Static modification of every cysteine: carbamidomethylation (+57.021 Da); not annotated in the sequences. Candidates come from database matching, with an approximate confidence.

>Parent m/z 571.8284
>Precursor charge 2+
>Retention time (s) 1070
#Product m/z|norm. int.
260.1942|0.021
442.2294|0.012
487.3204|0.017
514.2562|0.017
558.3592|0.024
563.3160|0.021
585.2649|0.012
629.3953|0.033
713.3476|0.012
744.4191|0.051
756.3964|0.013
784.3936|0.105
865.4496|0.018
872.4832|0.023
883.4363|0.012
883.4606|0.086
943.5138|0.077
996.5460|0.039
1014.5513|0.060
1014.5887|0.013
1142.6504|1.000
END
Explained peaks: y2 +IK 260.1942, y5 +GAV 487.3204, y6 +A 558.3592, y7 +A 629.3953, y8 +D 744.4191, y9 +Q 872.4832, y10 +A 943.5138, y11 +A 1014.5513, b5 514.2562, b8 +AAG 713.3476, b9 +A 784.3936, b10 +V 883.4606, b10++ 442.2294, b11 +I 996.5460, b10-H2O 865.4496, a9 756.3964, precursor-NH3++ 563.3160, precursor 1142.6504
Possible identities:
- KAAQDAAGAVIK 0.99
Chemical formula: C49H87N15O16
Theoretical neutral mass: 1141.6455 Da
Error: -2.9 ppm
Share of listed intensity explained: 98%
Bond coverage: 11 of 11
Protein: SCO1/SenC family protein (CCNA_03618, A0A0H3CC20)
Residues: 22-33
Taxon: Caulobacter vibrioides
Neutral mass: 1141.642 Da

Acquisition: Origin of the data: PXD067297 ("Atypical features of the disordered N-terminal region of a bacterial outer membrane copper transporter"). Organism: Caulobacter vibrioides NA1000. Conditions of this sample: strain: NA1000; medium: PYE. Digestion of the proteins employed trypsin. Tandem mass spectra were obtained on timsTOF Pro.